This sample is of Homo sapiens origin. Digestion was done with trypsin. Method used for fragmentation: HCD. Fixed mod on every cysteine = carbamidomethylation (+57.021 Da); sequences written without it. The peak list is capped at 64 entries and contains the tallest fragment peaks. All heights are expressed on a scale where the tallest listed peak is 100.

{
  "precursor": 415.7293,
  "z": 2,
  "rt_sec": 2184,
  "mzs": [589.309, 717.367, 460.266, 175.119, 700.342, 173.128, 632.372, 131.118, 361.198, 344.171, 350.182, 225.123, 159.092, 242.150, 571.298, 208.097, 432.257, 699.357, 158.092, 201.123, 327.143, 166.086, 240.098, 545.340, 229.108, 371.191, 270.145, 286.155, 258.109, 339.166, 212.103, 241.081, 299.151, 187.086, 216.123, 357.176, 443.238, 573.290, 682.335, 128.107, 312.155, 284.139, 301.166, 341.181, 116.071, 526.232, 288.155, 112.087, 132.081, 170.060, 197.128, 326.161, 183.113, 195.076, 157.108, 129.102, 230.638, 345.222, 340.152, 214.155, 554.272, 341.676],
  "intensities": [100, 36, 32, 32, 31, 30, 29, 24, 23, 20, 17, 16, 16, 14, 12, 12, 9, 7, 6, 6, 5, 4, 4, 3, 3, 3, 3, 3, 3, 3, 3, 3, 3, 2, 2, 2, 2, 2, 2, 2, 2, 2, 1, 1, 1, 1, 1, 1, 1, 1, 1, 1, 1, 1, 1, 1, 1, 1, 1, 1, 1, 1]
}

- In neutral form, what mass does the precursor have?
  829.444 Da, obtained as 2 × (m/z − 1.00728).

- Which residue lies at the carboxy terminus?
  Arginine (R).

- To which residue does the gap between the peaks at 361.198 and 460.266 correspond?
  With a residue mass of 99.068, valine (V) matches the gap of 99.068.

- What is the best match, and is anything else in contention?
  IQEVWR
Estimated probability: 99%

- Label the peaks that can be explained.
  175.12 = y1 | 361.20 = y2 | 460.27 = y3 | 589.31 = y4 | 717.37 = y5 | 242.15 = b2 | 371.19 = b3 | 157.11 = y1-H2O | 158.09 = y1-NH3 | 344.17 = y2-NH3 | 443.24 = y3-NH3 | 571.30 = y4-H2O | 286.16 = y4-H2O²⁺ | 699.36 = y5-H2O | 700.34 = y5-NH3 | 350.18 = y5-H2O²⁺ | 225.12 = b2-NH3 | 214.16 = a2 | 240.10 = internal QE-H2O | 258.11 = internal QE | 339.17 = internal QEV-H2O | 357.18 = internal QEV | 112.09 = immonium R-NH3 | 159.09 = immonium W

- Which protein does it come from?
  3-phosphoinositide-dependent protein kinase 1 (PDPK1, O15530), residues 539 to 544.